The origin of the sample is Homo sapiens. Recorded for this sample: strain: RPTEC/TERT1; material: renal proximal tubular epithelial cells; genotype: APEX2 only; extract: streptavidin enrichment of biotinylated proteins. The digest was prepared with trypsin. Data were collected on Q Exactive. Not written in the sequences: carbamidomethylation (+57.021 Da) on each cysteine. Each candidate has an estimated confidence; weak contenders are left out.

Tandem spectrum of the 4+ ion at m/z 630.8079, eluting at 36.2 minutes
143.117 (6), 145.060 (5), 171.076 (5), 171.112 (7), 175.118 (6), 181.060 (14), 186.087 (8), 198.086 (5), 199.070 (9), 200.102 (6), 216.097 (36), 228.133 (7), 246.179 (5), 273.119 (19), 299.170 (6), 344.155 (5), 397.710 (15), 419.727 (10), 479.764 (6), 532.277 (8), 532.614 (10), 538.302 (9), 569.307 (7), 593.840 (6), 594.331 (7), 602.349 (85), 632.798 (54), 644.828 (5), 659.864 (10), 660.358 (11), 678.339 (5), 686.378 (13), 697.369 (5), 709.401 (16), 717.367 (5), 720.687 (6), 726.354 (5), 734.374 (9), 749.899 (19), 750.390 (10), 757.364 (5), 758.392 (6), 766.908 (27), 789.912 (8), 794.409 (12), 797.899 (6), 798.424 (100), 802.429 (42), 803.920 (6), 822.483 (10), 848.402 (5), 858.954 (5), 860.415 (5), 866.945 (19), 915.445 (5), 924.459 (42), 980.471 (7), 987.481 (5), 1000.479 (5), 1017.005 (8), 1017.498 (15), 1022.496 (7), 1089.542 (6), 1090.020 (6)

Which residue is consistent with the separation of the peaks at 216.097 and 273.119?
Taking the difference yields 57.022, in agreement with glycine (G), residue mass 57.021.

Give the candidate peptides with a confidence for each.
SQGAGSGQDEADVDPQRPPRPEVK - 0.99

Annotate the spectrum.
int. GS (145.06); int. QG (186.09); b2-H2O+ (198.09); b2-NH3+ (199.07); b2+ (216.10); y2+ (246.18); b3+ (273.12); b4+ (344.16); y10-NH3++ (593.84); y10++ (602.35); y11++ (659.86); y18+++ (678.34); y12++ (709.40); y20+++ (726.35); y13-NH3++ (758.39); y13++ (766.91); y14++ (802.43); y7+ (822.48); y15++ (866.95); y16-H2O++ (915.45); y16++ (924.46); y18++ (1017.01); y18++ isotope (1017.50)

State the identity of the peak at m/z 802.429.
You are looking at y14++ at m/z 802.429, which corresponds to the last 14 residues (ADVDPQRPPRPEVK), charge 2+.